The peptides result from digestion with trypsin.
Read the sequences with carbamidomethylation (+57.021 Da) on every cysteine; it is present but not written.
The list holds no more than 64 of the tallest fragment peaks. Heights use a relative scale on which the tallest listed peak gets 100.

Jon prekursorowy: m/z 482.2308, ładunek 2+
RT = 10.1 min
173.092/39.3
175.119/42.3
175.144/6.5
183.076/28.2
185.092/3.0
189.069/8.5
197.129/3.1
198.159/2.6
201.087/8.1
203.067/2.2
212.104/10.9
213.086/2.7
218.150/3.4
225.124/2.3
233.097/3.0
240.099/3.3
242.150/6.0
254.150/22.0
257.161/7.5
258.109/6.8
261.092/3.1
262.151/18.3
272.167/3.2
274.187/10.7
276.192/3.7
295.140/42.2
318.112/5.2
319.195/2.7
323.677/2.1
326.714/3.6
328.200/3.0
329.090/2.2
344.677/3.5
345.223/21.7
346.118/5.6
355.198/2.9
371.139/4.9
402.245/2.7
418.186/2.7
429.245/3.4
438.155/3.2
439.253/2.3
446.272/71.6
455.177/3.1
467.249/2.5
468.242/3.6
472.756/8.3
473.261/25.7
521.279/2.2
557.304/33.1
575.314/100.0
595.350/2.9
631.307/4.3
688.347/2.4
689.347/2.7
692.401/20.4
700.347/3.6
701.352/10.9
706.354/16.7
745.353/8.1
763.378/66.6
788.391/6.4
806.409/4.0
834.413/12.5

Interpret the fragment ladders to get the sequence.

The precursor ion (m/z 482.2308, charge 2+) has a neutral mass of 962.447 Da.

y series from the C-terminal end, starting value H2O + H+ (19.018):
y1 175.119: +156.101 = R
y2 274.187: +99.068 = V
y3 345.223: +71.036 = A
y4 446.272: +101.049 = T
y5 575.314: +129.042 = E
y6 706.354: +131.040 = M
y7 763.378: +57.024 = G
y8 834.413: +71.035 = A
Gap between the last y ion and the whole peptide (MH+): 129.04 = E

Take a proton (1.007) as the start and read the b series from the N-terminus:
b2 201.087: +200.080 = possibly A + E
b3 258.109: +57.022 = G

Spectrum assigned to EAGMETAVR (calc. 962.449 Da).

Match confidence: near certain, 99%
Fragment assignments: 173.092 = a2+, 175.119 = y1+, 183.076 = b2-H2O+, 189.069 = int. GM, 201.087 = b2+, 233.097 = int. ME-CO, 240.099 = b3-H2O+, 257.161 = y2-NH3+, 258.109 = b3+, 261.092 = int. ME, 274.187 = y2+, 318.112 = int. GME, 328.200 = y3-NH3+, 344.677 = y6-H2O++, 345.223 = y3+, 371.139 = b4-H2O+, 429.245 = y4-NH3+, 446.272 = y4+, 557.304 = y5-H2O+, 575.314 = y5+, 688.347 = y6-H2O+, 706.354 = y6+, 763.378 = y7+, 834.413 = y8+